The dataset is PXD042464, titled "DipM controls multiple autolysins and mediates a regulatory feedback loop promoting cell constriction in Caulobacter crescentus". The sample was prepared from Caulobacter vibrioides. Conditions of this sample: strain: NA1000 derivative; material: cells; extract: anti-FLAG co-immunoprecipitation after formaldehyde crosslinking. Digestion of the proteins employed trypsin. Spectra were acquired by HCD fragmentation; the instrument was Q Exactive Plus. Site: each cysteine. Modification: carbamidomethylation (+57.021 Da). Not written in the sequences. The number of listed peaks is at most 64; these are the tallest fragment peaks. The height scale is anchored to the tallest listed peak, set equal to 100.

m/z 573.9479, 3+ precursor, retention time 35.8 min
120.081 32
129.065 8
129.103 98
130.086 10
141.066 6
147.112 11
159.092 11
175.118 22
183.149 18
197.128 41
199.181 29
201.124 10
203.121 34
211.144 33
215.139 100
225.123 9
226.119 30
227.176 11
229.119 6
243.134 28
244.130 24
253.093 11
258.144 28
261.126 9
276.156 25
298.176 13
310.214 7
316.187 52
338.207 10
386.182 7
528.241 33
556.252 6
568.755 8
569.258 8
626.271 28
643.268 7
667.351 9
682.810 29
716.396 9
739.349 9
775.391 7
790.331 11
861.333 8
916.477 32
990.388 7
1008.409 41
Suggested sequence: ELILDKSMFDHDEK
P(correct): 0.99
PTMs: none
Molecular formula: C75H118N18O26S
Calculated mass: 1718.8185 Da
Matched intensity: 63%
Cleavages seen: 10 of 13
Protein: Protein translocase subunit SecA (secA, B8H392)
Position in protein: 244-257
Organism: Caulobacter vibrioides
Observed mass: 1718.822 Da
Residues the ladder does not order: E1-L2, S7-M8, H11-D12
Marked peaks:
immonium F: 120.081
y(1)-H2O: 129.103
y(1)-NH3: 130.086
y(1): 147.112
internal LI-CO: 199.181
internal LD-CO: 201.124
a(2): 215.139
b(2)-H2O: 225.123
internal LI: 227.176
internal LD: 229.119
b(2): 243.134
internal DK: 244.130
internal DH: 253.093
y(2)-H2O: 258.144
y(2): 276.156
b(3)-H2O: 338.207
y(4): 528.241
y(9)²⁺: 568.755
y(9)²⁺ 13C: 569.258
y(10)²⁺: 626.271
y(5): 643.268
y(11)²⁺: 682.810
y(12)²⁺: 739.349
y(6): 790.331
y(8)-H2O: 990.388
y(8): 1008.409